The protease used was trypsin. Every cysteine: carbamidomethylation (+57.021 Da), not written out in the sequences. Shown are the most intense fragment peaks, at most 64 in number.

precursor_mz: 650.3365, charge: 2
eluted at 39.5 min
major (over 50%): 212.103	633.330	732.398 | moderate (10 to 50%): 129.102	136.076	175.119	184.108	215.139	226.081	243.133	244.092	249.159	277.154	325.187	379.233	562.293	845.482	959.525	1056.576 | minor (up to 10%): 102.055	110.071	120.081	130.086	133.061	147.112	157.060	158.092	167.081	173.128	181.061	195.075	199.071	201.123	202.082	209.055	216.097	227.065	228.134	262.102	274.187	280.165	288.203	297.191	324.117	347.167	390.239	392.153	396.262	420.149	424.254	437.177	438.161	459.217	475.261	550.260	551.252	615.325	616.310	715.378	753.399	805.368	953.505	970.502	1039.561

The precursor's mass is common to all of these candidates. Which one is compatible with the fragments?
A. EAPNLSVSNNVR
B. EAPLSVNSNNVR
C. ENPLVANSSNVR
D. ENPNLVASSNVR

Option D.

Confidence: secure
Marked peaks:
102.055	a(1)
158.092	y(1)-NH3
175.119	y(1)
184.108	internal-NP-CO
202.082	internal-SN
212.103	internal-NP
216.097	a(2)
226.081	b(2)-H2O
227.065	b(2)-NH3
228.134	internal-NL
244.092	b(2)
274.187	y(2)
324.117	b(3)-NH3
325.187	internal-PNL
424.254	internal-PNLV
437.177	b(4)-H2O
438.161	b(4)-NH3
475.261	y(4)
550.260	b(5)-H2O
562.293	y(5)
615.325	y(6)-H2O
616.310	y(6)-NH3
633.330	y(6)
715.378	y(7)-NH3
732.398	y(7)
845.482	y(8)
959.525	y(9)
1056.576	y(10)